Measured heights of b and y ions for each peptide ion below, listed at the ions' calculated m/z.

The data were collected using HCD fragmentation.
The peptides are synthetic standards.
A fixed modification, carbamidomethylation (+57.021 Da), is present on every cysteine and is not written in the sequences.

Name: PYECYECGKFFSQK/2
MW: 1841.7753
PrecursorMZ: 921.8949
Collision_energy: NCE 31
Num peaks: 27
147.113 23 y1
261.123 100 b2
275.171 19 y2
362.203 60 y3
390.166 99 b3
509.272 47 y4
550.197 43 b4
647.300 4 y10(2+)
656.340 52 y5
713.260 21 b5
727.316 47 y11(2+)
784.435 15 y6
784.813 5 b12(2+)
791.837 32 y12(2+)
841.457 42 y7
842.303 24 b6
848.842 5 b13(2+)
873.369 43 y13(2+)
1001.487 67 y8
1059.355 5 b8
1130.530 56 y9
1187.450 17 b9
1293.593 45 y10
1334.518 13 b10
1453.624 34 y11
1481.586 11 b11
1582.667 20 y12

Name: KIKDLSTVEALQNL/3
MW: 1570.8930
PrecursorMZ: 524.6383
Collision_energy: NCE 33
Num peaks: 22
132.102 100 y1
242.186 11 b2
246.145 38 y2
370.281 2 b3
374.203 3 y3
393.740 3 b7(2+)
443.274 12 b8(2+)
507.795 42 b9(2+)
543.314 88 b10(2+)
598.392 9 b5
599.856 11 b11(2+)
663.885 7 b12(2+)
665.864 3 y12(2+)
685.424 9 b6
687.367 4 y6
720.906 5 b13(2+)
722.406 3 y13(2+)
786.472 9 b7
885.540 10 b8
1014.583 8 b9
1085.620 25 b10
1198.704 5 b11

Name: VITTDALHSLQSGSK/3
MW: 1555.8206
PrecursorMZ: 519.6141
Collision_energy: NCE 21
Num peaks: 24
147.113 1 y1
213.160 16 b2
234.145 1 y2
291.166 1 y3
314.207 1 b3
378.198 1 y4
422.220 1 y8(2+)
426.235 1 b8(2+)
469.751 1 b9(2+)
478.762 1 y9(2+)
506.257 1 y5
514.280 5 y10(2+)
530.282 1 b5
571.794 2 y11(2+)
601.319 1 b6
619.341 1 y6
622.318 6 y12(2+)
672.841 100 y13(2+)
706.373 1 y7
729.383 7 y14(2+)
843.432 1 y8
956.516 1 y9
1027.553 1 y10
1142.580 1 y11

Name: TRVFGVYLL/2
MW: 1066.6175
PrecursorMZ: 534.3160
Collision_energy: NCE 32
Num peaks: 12
132.102 14 y1
245.186 15 y2
258.156 1 b2
330.695 1 b6(2+)
357.224 1 b3
408.249 1 y3
412.227 1 b7(2+)
504.293 2 b4
561.314 7 b5
660.383 55 b6
823.446 100 b7
936.530 20 b8

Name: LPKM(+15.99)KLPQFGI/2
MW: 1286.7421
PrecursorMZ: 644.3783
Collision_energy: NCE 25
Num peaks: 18
189.123 3 y2
211.144 8 b2
336.192 9 y3
339.239 6 b3
476.786 17 b8(2+)
539.310 49 y9(2+)
550.320 39 b9(2+)
561.303 38 y5
578.831 23 b10(2+)
587.836 100 y10(2+)
614.369 9 b5
674.387 5 y6
727.453 23 b6
802.482 5 y7
949.518 10 y8
952.565 11 b8
1077.613 13 y9
1174.665 3 y10

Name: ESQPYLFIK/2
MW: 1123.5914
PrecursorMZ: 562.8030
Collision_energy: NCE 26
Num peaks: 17
147.113 7 y1
217.082 2 b2
260.197 6 y2
342.210 1 y5(2+)
345.140 3 b3
390.736 21 y6(2+)
407.265 15 y3
454.766 1 y7(2+)
498.282 1 y8(2+)
520.349 9 y4
683.413 7 y5
718.341 1 b6
780.465 100 y6
865.409 1 b7
908.524 3 y7
978.493 1 b8
995.556 1 y8

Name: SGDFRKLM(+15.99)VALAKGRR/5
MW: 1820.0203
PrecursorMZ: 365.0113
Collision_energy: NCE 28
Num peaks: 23
145.061 21 b2
175.119 25 y1
194.624 3 y3(2+)
234.157 2 y6(3+)
257.836 2 y7(3+)
258.672 9 y4(2+)
260.088 13 b3
290.859 3 y8(3+)
294.190 43 y5(2+)
350.732 100 y6(2+)
386.251 93 y7(2+)
388.242 12 y3
435.785 70 y8(2+)
472.298 5 y12(3+)
476.239 6 b8(2+)
509.303 16 y9(2+)
516.336 6 y4
521.321 17 y13(3+)
525.774 3 b9(2+)
561.292 2 b10(2+)
565.845 4 y10(2+)
587.374 5 y5
717.400 2 b13(2+)

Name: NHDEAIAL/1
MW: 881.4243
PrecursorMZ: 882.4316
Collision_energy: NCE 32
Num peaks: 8
203.139 1 y2
252.109 63 b2
367.136 30 b3
496.179 46 b4
567.216 100 b5
680.300 40 b6
751.337 16 b7
768.389 3 y7

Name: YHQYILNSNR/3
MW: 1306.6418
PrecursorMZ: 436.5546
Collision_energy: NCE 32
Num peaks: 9
175.119 31 y1
289.162 5 y2
301.130 47 b2
376.194 28 y3
429.188 66 b3
490.237 100 y4
592.251 46 b4
603.321 57 y5
705.336 20 b5

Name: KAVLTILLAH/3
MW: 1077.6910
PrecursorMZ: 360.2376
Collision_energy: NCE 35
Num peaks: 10
156.077 100 y1
200.139 3 b2
227.114 38 y2
299.208 12 b3
340.198 19 y3
412.292 14 b4
453.282 16 y4
513.340 11 b5
566.366 1 y5
626.424 3 b6

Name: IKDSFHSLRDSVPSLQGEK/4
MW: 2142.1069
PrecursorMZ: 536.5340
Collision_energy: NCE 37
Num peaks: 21
147.113 82 y1
242.186 14 b2
276.155 13 y2
333.177 67 y3
379.706 69 y7(2+)
429.554 10 b11(3+)
461.235 34 y4
518.274 26 y14(3+)
574.320 31 y5
608.320 11 y11(2+)
623.327 15 b17(3+)
634.650 13 y17(3+)
643.828 25 b11(2+)
661.352 66 y6
677.348 32 y18(3+)
693.362 23 b12(2+)
708.378 46 y13(2+)
758.404 100 y7
776.908 39 y14(2+)
785.405 13 b14(2+)
951.471 19 y17(2+)

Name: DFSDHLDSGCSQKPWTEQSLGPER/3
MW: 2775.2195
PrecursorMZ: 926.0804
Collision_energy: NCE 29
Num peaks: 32
175.119 6 y1
263.103 4 b2
401.214 3 y3
458.230 10 y8(2+)
458.236 10 y4
571.320 4 y5
601.794 2 y10(2+)
602.221 15 b5
650.320 22 y11(2+)
658.352 8 y6
714.367 12 y12(2+)
715.305 17 b6
786.410 12 y7
787.831 4 b14(2+)
830.332 14 b7
880.870 3 b15(2+)
915.453 14 y8
930.439 2 y16(2+)
973.955 9 y17(2+)
1016.501 23 y9
1031.468 12 y18(2+)
1088.010 11 y19(2+)
1134.416 11 b10
1156.540 4 y20(2+)
1188.514 3 b21(2+)
1202.580 11 y10
1221.448 7 b11
1257.569 3 y22(2+)
1299.633 100 y11
1349.506 15 b12
1427.728 4 y12
1477.601 8 b13

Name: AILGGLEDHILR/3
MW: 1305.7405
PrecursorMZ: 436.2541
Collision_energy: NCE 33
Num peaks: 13
175.119 100 y1
185.128 28 b2
288.203 22 y2
401.287 13 y3
448.253 16 y7(2+)
476.764 18 y8(2+)
505.275 84 y9(2+)
538.346 32 y4
561.817 22 y10(2+)
653.373 34 y5
782.416 42 y6
952.521 10 y8
1009.543 19 y9